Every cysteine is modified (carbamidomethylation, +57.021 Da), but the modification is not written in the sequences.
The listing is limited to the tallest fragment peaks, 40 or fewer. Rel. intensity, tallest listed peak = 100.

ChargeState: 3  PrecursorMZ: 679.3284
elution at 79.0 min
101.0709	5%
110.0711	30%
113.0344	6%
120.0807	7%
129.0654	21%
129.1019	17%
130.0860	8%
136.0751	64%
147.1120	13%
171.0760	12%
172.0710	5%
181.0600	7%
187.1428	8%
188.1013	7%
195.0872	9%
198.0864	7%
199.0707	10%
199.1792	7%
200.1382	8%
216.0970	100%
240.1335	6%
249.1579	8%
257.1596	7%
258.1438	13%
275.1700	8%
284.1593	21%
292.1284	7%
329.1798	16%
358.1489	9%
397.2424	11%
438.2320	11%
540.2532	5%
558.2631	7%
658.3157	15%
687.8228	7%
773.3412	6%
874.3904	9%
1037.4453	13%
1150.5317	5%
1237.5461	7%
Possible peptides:
- TNIIYGHSIYTDGYYQK, 99%
Formula: C94H134N22O29 | Precursor error: -2.6 ppm | Share of listed intensity explained: 73% | Backbone bonds with an ion: 11 of 16 | Order not shown by the fragments: T1-N2, I4-G6, H7-S8, G13-Y14
Identified fragments:
- imm(Q), 101.0709
- imm(H), 110.0711
- y1-H2O, 129.1019
- y1-NH3, 130.0860
- imm(Y), 136.0751
- y1, 147.1120
- a2, 188.1013
- internal GH, 195.0872
- b2-H2O, 198.0864
- b2-NH3, 199.0707
- b2, 216.0970
- y2-H2O, 257.1596
- y2-NH3, 258.1438
- y2, 275.1700
- internal YQ, 292.1284
- b3, 329.1798
- internal YGH, 358.1489
- y3, 438.2320
- y5, 658.3157
- y11 2+, 687.8228
- y6, 773.3412
- y7, 874.3904
- y8, 1037.4453
- y9, 1150.5317

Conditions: Proteins were digested with trypsin. Acquisition details: instrument Q Exactive, fragmentation HCD.